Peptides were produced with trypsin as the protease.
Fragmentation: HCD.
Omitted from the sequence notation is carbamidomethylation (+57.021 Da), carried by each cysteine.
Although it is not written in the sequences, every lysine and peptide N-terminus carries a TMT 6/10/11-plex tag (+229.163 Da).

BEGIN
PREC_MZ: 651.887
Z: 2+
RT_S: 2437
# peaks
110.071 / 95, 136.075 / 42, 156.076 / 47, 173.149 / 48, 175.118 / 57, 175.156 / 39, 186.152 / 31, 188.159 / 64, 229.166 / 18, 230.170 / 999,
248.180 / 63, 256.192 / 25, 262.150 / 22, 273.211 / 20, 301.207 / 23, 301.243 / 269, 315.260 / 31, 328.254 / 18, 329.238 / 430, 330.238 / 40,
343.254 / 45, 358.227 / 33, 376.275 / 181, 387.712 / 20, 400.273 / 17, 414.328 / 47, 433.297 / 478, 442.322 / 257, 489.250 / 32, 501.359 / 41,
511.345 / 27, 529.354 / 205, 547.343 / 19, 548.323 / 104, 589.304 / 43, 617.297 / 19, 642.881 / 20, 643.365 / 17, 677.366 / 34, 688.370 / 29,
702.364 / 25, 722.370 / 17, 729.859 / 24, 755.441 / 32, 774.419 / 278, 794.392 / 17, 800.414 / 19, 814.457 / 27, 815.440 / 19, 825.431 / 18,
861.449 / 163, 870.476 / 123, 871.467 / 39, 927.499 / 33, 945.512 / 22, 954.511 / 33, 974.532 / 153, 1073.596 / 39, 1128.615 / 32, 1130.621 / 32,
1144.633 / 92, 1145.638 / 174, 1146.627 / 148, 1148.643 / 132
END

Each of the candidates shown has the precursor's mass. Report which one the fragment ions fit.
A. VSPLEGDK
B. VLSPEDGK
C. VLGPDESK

VLSPEDGK, listed as B. Looking at matched b and y ions, we get 7 for A, 13 for B and 6 for C.

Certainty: secure, 99%
Ions assigned: {"230.17": "intact tag", "301.24": "a1", "329.24": "b1", "376.28": "y1", "387.71": "y5^2", "414.33": "a2", "433.30": "y2", "442.32": "b2", "501.36": "a3", "511.35": "b3-18", "529.35": "b3", "548.32": "y3", "642.88": "parent-18^2", "677.37": "y4", "774.42": "y5", "861.45": "y6", "870.48": "b6", "927.50": "b7", "974.53": "y7"}